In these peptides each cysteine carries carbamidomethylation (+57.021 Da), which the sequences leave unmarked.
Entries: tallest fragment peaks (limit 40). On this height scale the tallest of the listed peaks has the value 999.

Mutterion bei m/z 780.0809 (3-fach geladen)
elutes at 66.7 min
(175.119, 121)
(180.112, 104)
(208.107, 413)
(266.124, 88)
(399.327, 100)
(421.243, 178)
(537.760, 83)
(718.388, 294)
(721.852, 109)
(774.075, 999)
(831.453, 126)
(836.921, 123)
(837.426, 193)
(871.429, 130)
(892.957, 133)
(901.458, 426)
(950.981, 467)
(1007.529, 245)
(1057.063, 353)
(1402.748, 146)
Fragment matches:
175.119	y(1)+ +R
718.388	y(7)+
831.453	y(8)+ +I
836.921	y(16)++
901.458	y(17)++ +E
950.981	y(18)++ +V
1007.529	y(19)++ +L
1057.063	y(20)++ +V
892.957	y(17)-NH3++
208.107	b(2)-H2O+
421.243	b(4)-NH3+
774.075	precursor-H2O+++
837.426	y(16)++ isotope
Match: QPVLVENRPGANTMIGTQSVAR - very likely, 90%
Theoretical neutral mass: 2337.2223 Da; Explained intensity: 84%; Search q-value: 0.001; Precursor neutral mass: 2337.221 Da

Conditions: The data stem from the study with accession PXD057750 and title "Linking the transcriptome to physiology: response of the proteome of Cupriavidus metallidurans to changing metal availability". The sample was sourced from Cupriavidus metallidurans CH34. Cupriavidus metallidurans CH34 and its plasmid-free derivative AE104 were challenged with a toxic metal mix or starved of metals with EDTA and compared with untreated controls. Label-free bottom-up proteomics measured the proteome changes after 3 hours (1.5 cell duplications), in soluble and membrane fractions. Recorded for this sample: medium: Tris-buffered mineral salt medium with sodium gluconate. Enzyme used for proteolysis: trypsin. MS instrument: Orbitrap Exploris 480 | fragmentation: HCD.